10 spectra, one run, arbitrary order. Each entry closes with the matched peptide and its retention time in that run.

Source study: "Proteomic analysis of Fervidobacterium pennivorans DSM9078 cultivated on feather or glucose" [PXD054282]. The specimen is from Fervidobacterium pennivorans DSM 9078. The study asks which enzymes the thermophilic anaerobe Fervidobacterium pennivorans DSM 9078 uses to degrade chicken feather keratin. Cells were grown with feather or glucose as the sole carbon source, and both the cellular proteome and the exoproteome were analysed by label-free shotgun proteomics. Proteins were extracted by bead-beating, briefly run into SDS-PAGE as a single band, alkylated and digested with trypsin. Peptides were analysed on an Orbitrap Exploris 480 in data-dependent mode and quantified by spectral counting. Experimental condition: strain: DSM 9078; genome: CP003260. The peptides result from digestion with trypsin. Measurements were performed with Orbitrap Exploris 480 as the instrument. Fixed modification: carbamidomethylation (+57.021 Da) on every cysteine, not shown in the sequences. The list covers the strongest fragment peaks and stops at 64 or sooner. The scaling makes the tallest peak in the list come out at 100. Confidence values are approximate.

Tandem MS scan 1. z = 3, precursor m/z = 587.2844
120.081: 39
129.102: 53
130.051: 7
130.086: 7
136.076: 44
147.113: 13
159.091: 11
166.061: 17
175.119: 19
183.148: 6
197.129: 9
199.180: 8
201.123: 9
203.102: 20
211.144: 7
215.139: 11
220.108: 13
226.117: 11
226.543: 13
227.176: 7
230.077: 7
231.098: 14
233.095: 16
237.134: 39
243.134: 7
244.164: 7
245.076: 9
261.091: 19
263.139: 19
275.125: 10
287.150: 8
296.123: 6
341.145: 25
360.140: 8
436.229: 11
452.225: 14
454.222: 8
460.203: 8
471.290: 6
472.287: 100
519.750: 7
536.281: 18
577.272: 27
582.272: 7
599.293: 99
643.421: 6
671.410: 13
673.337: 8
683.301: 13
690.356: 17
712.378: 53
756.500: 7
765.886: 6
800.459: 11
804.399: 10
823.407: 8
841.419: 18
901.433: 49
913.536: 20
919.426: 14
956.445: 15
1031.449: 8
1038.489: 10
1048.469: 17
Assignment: VHPQDLNDEIFRNY [99%]
Marked peaks: y2 = 296.123; y3 = 452.225; y4 = 599.293; y5 = 712.378; y6 = 841.419; y7 = 956.445; b2 = 237.134; b5 = 577.272; b6 = 690.356; b7 = 804.399; b8 = 919.426; b9 = 1048.469; y4-NH3 = 582.272; y6-H2O = 823.407; b9-NH3 = 1031.449; EI-CO internal = 215.139; PQ internal = 226.117; ND internal = 230.077; EI internal = 243.134; DE internal = 245.076; PQD internal = 341.145; PQDLND internal = 683.301; imm(F) = 120.081; imm(Y) = 136.076
Retention time: 63.1 min

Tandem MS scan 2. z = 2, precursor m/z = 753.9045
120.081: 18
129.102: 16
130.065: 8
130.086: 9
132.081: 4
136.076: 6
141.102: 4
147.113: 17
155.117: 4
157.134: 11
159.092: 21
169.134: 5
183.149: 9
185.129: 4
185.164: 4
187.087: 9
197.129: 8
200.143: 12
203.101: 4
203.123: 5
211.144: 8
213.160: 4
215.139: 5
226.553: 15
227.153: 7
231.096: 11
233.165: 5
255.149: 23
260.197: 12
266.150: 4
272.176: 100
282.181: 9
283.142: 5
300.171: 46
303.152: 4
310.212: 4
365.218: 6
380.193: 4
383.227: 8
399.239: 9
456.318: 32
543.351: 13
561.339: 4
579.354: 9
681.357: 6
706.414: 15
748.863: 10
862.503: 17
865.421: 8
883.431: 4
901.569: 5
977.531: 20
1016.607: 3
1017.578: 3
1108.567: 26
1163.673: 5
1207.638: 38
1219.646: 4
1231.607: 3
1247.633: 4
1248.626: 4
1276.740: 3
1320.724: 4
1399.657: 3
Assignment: WIVMDGVYSPVLK [99%]
Marked peaks: y1 = 147.113; y2 = 260.197; y4 = 456.318; y5 = 543.351; y6 = 706.414; y8 = 862.503; y9 = 977.531; y10 = 1108.567; y11 = 1207.638; y12 = 1320.724; b2 = 300.171; b3 = 399.239; y1-H2O = 129.102; y1-NH3 = 130.086; a2 = 272.176; PV-CO internal = 169.134; IV-CO internal = 185.164; PV internal = 197.129; IV internal = 213.160; PVL internal = 310.212; imm(Y) = 136.076; imm(W) = 159.092
Retention time: 89.2 min

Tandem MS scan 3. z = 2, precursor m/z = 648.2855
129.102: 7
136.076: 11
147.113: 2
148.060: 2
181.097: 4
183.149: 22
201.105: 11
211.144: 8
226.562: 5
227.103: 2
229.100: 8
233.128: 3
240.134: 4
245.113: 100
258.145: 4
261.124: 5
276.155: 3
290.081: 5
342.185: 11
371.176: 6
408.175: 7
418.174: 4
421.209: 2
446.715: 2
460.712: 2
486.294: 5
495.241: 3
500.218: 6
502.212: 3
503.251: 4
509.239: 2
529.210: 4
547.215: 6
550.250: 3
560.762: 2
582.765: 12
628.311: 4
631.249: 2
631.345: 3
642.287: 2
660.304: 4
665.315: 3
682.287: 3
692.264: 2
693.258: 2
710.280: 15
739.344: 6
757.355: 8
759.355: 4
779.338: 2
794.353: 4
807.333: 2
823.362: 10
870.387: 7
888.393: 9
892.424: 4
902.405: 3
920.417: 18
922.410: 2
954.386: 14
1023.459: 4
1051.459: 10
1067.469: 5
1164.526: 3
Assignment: MPICEKEYPE [99%]
Marked peaks: y1 = 148.060; y2 = 245.113; y3 = 408.175; y5 = 665.315; y6 = 794.353; y7 = 954.386; y8 = 1067.469; y9 = 1164.526; y9^2 = 582.765; b2 = 229.100; b3 = 342.185; b4 = 502.212; b6 = 759.355; b7 = 888.393; b8 = 1051.459; y2-H2O = 227.103; b6-H2O^2 = 371.176; b7-H2O = 870.387; a2 = 201.105; a8 = 1023.459; PI-CO internal = 183.149; PI internal = 211.144; YP-CO internal = 233.128; EK-H2O internal = 240.134; EK internal = 258.145; YP internal = 261.124; CE internal = 290.081; CEK internal = 418.174; KEY internal = 421.209; PICE internal = 500.218; CEKE internal = 547.215; EKEY internal = 550.250; PICEK internal = 628.311; PICEKE internal = 757.355; imm(Y) = 136.076
Retention time: 38.7 min

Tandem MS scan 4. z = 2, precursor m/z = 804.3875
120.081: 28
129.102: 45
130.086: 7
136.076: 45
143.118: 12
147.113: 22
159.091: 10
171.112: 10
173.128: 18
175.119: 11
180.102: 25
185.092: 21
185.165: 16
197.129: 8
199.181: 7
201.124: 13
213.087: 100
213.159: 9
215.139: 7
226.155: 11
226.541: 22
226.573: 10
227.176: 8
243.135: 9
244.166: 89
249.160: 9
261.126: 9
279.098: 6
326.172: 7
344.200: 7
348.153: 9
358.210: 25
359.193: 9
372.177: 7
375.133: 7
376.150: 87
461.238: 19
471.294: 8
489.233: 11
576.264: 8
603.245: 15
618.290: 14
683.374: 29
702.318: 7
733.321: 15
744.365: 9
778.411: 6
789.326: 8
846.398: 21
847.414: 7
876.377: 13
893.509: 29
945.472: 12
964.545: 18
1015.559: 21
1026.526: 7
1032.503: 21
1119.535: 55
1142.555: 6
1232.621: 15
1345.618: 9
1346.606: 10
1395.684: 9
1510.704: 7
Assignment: PDYLSSVLDCVDPK [99%]
Marked peaks: y1 = 147.113; y2 = 244.166; y3 = 359.193; y5 = 618.290; y6 = 733.321; y7 = 846.398; y8 = 945.472; y9 = 1032.503; y10 = 1119.535; y11 = 1232.621; y12 = 1395.684; y13 = 1510.704; b2 = 213.087; b3 = 376.150; b4 = 489.233; b5 = 576.264; y1-H2O = 129.102; y1-NH3 = 130.086; y2-H2O = 226.155; a2 = 185.092; a3 = 348.153; a4 = 461.238; LS-CO internal = 173.128; VL-CO internal = 185.165; LS internal = 201.124; VL internal = 213.159; DY internal = 279.098; DCV internal = 375.133; imm(Y) = 136.076
Retention time: 88.1 min

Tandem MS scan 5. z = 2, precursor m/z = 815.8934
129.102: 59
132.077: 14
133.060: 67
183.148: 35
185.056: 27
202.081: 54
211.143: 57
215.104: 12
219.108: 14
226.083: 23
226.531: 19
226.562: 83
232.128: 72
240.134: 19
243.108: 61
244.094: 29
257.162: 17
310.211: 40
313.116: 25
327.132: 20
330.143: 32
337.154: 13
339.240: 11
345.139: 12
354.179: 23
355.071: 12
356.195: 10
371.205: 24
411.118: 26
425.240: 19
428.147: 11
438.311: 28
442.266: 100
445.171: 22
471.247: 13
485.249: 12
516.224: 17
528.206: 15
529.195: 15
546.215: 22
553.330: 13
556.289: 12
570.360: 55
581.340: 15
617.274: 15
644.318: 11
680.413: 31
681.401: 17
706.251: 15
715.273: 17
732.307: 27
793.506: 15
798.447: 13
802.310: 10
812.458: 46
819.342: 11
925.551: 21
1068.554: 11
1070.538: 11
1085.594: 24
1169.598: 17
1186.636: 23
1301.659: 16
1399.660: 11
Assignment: SNQDTCINQKPIVN [99%]
Marked peaks: y1 = 133.060; y2 = 232.128; y4 = 442.266; y5 = 570.360; y7 = 812.458; y8 = 925.551; y9 = 1085.594; y10 = 1186.636; y11 = 1301.659; b2 = 202.081; b3 = 330.143; b4 = 445.171; b5 = 546.215; b6 = 706.251; b7 = 819.342; b12 = 1399.660; y2-NH3 = 215.104; y4-NH3 = 425.240; y5-NH3 = 553.330; y6-NH3 = 681.401; y9-NH3 = 1068.554; y10-NH3 = 1169.598; b2-NH3 = 185.056; b3-NH3 = 313.116; b4-NH3 = 428.147; b5-H2O = 528.206; b5-NH3 = 529.195; b7-NH3 = 802.310; PI internal = 211.143; NQ internal = 243.108; QD internal = 244.094; QK internal = 257.162; PIV internal = 310.211; QDT-H2O internal = 327.132; KPI internal = 339.240; QDT internal = 345.139; INQ internal = 356.195; NQK internal = 371.205; KPIV internal = 438.311; CINQ internal = 516.224
Retention time: 30.7 min

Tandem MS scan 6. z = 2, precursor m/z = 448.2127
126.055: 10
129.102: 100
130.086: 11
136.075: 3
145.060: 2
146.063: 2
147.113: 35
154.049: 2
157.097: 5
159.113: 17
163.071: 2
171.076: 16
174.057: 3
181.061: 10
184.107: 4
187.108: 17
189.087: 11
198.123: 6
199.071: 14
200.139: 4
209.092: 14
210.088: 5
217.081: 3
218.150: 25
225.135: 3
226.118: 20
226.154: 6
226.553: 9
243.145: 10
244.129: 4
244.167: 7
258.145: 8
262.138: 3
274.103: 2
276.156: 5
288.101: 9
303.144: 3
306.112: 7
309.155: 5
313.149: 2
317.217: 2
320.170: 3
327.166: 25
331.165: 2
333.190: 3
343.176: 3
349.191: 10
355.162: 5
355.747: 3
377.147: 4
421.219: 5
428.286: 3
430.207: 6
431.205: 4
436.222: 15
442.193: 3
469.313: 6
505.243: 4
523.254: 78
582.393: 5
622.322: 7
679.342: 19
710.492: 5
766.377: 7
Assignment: ESGVSSMAK [99%]
Marked peaks: y1 = 147.113; y2 = 218.150; y3 = 349.191; y4 = 436.222; y5 = 523.254; y6 = 622.322; y7 = 679.342; y8 = 766.377; b2 = 217.081; b3 = 274.103; y1-H2O = 129.102; y1-NH3 = 130.086; y2-H2O = 200.139; y5-H2O = 505.243; b2-H2O = 199.071; b4-H2O = 355.162; b5-H2O = 442.193; a2 = 189.087; SGV-H2O internal = 226.118; SGV internal = 244.129; SSM-H2O internal = 288.101; SSM internal = 306.112; SSMA internal = 377.147
Retention time: 17.1 min

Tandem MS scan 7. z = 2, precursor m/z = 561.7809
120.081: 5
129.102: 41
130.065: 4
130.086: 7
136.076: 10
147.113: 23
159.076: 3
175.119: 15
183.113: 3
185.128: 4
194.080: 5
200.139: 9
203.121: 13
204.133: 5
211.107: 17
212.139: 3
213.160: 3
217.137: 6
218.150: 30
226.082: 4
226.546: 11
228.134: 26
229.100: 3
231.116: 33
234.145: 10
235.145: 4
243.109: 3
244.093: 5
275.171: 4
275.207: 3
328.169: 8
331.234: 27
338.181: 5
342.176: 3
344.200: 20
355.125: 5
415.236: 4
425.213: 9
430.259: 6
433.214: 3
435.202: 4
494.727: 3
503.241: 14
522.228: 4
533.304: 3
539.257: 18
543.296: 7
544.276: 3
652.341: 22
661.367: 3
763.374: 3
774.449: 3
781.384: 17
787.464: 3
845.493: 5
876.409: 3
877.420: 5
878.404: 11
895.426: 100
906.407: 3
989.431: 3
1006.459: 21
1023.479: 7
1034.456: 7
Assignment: VQNELNSYR [99%]
Marked peaks: y1 = 175.119; y2 = 338.181; y3 = 425.213; y4 = 539.257; y5 = 652.341; y6 = 781.384; y7 = 895.426; y8 = 1023.479; b2 = 228.134; b3 = 342.176; y4-NH3 = 522.228; y6-H2O = 763.374; y7-H2O = 877.420; y7-NH3 = 878.404; y8-NH3 = 1006.459; y8-H2O^2 = 503.241; b2-NH3 = 211.107; a2 = 200.139; NE-H2O internal = 226.082; QN internal = 243.109; NE internal = 244.093; imm(Y) = 136.076
Retention time: 26.2 min

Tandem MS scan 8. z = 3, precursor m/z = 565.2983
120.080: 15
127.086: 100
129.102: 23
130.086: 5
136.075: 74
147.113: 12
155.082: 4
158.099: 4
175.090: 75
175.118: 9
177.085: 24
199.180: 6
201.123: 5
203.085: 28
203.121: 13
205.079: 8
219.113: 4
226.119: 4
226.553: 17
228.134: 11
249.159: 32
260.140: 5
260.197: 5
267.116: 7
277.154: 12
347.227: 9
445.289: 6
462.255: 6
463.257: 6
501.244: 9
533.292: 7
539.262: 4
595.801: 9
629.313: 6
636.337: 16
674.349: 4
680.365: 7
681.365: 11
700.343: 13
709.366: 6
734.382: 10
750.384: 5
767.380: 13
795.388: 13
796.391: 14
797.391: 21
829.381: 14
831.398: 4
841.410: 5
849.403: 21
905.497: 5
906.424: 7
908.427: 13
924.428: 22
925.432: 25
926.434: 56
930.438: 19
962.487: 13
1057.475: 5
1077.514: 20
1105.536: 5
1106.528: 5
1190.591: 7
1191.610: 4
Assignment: YLAGVLDIDSSDKAAR [99%]
Marked peaks: y1 = 175.118; y4 = 445.289; y7 = 734.382; y8 = 849.403; y9 = 962.487; y10 = 1077.514; y10^2 = 539.262; y11 = 1190.591; y11^2 = 595.801; y14^2 = 709.366; b2 = 277.154; y8-H2O = 831.398; y12-H2O^2 = 636.337; a2 = 249.159; AGV internal = 228.134; imm(Y) = 136.075
Retention time: 59.5 min

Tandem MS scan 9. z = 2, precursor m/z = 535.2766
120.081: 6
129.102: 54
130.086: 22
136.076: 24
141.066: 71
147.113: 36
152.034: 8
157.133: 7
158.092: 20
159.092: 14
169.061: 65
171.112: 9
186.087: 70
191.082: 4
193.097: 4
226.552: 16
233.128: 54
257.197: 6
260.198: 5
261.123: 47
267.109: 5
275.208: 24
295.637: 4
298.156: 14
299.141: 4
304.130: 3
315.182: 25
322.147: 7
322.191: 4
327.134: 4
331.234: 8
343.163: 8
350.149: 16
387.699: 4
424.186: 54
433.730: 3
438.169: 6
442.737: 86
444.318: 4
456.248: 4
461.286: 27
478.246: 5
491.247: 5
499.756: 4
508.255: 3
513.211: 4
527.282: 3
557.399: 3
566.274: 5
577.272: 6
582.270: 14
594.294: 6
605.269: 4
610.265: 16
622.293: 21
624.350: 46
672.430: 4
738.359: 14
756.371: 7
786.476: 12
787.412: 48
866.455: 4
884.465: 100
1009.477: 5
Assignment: ANPYYWKK [99%]
Marked peaks: y1 = 147.113; y2 = 275.208; y3 = 461.286; y4 = 624.350; y5 = 787.412; y6 = 884.465; y6^2 = 442.737; y7^2 = 499.756; b2 = 186.087; y1-H2O = 129.102; y1-NH3 = 130.086; y2-H2O = 257.197; y7-NH3^2 = 491.247; b2-NH3 = 169.061; a2 = 158.092; PY-CO internal = 233.128; PY internal = 261.123; YY-CO internal = 299.141; WK internal = 315.182; YY internal = 327.134; YW internal = 350.149; PYY internal = 424.186; YWK internal = 478.246; YYW internal = 513.211; PYYW internal = 610.265; PYYWK internal = 738.359; imm(Y) = 136.076; imm(W) = 159.092
Retention time: 48.4 min

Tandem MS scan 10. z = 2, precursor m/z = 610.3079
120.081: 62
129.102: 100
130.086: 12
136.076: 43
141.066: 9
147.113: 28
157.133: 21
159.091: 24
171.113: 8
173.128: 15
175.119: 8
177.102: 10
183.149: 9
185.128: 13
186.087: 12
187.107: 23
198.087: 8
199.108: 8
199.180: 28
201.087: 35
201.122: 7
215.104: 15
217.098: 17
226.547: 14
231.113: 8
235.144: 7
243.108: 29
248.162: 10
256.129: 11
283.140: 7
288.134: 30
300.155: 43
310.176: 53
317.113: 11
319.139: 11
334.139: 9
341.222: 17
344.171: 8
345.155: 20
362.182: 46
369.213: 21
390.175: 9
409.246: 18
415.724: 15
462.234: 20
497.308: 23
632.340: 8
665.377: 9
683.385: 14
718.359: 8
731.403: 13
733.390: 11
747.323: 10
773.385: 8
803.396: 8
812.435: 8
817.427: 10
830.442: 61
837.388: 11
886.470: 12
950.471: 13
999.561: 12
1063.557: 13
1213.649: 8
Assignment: GGAGFPTGLKWE [99%]
Marked peaks: y2 = 334.139; y3 = 462.234; y5 = 632.340; y6 = 733.390; y7 = 830.442; y7^2 = 415.724; b3 = 186.087; b4 = 243.108; b5 = 390.175; b10 = 886.470; y7-H2O = 812.435; a5 = 362.182; PTG internal = 256.129; PTGL internal = 369.213; PTGLK internal = 497.308; PTGLKW internal = 683.385; imm(F) = 120.081; imm(W) = 159.091
Retention time: 71.8 min